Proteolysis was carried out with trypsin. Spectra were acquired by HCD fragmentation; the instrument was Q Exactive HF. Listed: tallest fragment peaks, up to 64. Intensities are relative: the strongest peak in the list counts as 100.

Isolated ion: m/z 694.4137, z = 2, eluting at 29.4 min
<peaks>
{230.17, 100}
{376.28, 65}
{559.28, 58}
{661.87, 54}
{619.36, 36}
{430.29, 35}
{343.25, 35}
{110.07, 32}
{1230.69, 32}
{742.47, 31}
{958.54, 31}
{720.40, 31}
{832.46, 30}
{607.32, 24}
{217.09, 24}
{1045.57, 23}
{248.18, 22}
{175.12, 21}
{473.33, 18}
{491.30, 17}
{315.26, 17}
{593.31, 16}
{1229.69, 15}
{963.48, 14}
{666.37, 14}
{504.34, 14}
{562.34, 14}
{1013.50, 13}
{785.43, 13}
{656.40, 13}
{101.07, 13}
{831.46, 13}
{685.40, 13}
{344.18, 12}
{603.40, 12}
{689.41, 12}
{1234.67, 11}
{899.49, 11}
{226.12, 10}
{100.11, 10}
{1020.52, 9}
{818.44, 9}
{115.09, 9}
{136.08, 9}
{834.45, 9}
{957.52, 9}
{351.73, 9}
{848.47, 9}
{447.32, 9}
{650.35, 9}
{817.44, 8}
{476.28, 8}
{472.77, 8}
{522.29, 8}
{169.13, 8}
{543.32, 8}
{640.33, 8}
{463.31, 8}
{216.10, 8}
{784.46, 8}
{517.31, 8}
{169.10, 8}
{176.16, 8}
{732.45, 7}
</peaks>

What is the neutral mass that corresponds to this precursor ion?
The calculation (m/z − 1.00728) × 2 returns 1386.813 Da.

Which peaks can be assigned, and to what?
376.28 → y1
504.34 → y2
603.40 → y3
732.45 → y4
958.54 → y6
1045.57 → y7
343.25 → b1
430.29 → b2
785.43 → b5
315.26 → a1
685.40 → prec-H2O^2+
101.07 → Q immonium
230.17 → intact tag

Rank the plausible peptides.
[TMT6plex]-LSPEEVQK[TMT6plex]
Certainty: 99%
Next best: -